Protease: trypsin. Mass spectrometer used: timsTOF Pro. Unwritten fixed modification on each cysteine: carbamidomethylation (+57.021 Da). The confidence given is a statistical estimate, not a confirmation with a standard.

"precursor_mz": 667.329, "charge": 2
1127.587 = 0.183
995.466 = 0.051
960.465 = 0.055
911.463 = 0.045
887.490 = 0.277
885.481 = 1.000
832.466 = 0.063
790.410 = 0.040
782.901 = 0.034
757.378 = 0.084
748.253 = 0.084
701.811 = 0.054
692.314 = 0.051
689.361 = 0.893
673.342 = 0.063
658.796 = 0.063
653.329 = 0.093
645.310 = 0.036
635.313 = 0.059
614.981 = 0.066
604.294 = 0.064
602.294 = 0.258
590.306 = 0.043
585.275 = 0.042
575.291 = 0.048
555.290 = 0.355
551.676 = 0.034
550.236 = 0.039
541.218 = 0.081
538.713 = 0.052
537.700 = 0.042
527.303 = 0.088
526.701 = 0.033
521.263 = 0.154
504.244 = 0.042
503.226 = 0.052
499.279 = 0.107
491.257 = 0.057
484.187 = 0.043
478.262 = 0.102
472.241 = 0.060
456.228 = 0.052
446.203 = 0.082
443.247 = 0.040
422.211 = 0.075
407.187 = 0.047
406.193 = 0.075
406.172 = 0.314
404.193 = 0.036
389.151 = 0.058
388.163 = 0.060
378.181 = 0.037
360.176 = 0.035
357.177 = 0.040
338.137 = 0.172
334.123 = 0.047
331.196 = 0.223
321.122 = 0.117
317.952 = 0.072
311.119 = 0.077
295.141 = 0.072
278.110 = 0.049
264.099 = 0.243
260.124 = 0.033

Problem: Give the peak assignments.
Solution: {"331.196": "y3 +PSK", "478.262": "y4 +F", "689.361": "y6 +PN", "885.481": "y8 +PV", "443.247": "y8^2+", "1127.587": "y11 +GGQ", "264.099": "b2 +(carb)-YG", "321.122": "b3 +G", "645.310": "b6 +QPV", "575.291": "y5-NH3", "555.290": "y11-H2O^2+", "446.203": "int(NFPS)", "456.228": "int(PNFP)"}

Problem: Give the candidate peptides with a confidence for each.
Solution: (carb)-YGGQPVPNFPSK 85%

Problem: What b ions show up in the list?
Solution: b2, b3 and b6.